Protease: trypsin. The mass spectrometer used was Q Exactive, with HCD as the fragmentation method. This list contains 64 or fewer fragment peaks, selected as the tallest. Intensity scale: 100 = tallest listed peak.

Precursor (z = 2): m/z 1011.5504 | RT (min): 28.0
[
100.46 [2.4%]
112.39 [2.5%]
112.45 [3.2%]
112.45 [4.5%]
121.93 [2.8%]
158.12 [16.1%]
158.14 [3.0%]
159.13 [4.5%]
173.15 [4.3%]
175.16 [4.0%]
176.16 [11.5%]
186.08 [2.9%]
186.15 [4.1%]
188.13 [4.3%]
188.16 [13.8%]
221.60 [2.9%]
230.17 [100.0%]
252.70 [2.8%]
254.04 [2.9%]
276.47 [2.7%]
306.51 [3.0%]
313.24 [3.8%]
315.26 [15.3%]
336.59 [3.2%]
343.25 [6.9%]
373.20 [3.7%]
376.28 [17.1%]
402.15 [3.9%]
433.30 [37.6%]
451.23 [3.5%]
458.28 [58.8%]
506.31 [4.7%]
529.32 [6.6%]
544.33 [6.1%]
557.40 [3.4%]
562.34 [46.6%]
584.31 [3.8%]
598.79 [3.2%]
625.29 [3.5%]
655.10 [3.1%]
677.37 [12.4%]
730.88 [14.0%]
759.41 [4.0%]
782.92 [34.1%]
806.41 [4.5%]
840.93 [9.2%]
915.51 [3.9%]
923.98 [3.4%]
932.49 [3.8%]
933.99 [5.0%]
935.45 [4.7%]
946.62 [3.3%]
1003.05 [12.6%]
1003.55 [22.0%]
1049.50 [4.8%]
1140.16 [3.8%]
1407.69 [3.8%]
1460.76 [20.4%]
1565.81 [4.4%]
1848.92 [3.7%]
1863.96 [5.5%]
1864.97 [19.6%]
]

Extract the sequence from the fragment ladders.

With a charge of 2+, the precursor at m/z 1011.5504 amounts to 2021.086 Da as a neutral molecule.

y ladder, starting at 19.018 for water plus a proton, read from the C-terminus:
y1 376.28: +357.26 = K(+229.16)
y2 433.30: +57.02 = G
y3 562.34: +129.04 = E
y4 677.37: +115.03 = D
y5 806.41: +129.04 = E
y6 935.45: +129.04 = E
y7 1049.50: +114.05 = N
End of the y ladder to MH+: 972.59 = a gap (residues unknown)

b ions read from the N-terminal end; the starting point is a proton (1.007):
b1 343.25: +342.24 = L/I with the terminal +229.16
b2 458.28: +115.03 = D
b3 529.32: +71.04 = A
b 1460.76: +931.44 = a gap (residues unknown)
From the end of the b ladder to the whole peptide (MH+, less water): 543.32 = a gap that fits K(+229.16) + W (order open)

Joining the ladders at b 529.32 and y 1049.50: 444.28 = a gap that fits K(+229.16) + S (order open)

Combined: [TMT6plex]-LDA(444.28 Da)NEEDEGK[TMT6plex]. These steps give only the mass of each gap. Read L as L or I.

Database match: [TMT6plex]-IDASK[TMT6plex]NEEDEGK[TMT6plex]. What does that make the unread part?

444.28 = SK[TMT6plex] (calculated 444.290)
Calculated mass 2021.089 Da; observed 2021.086 Da.

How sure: 99%
Interpreted peaks:
ion	m/z
tag ion	230.17
a1	315.26
b1	343.25
y1	376.28
y2	433.30
b2	458.28
b3	529.32
b6(2+)	544.33
y3	562.34
y4	677.37
b9(2+)	730.88
y10(2+)	782.92
y5	806.41
y6	935.45
p-NH3(2+)	1003.05
p-NH3(2+) isotope	1003.55
y7	1049.50
b9	1460.76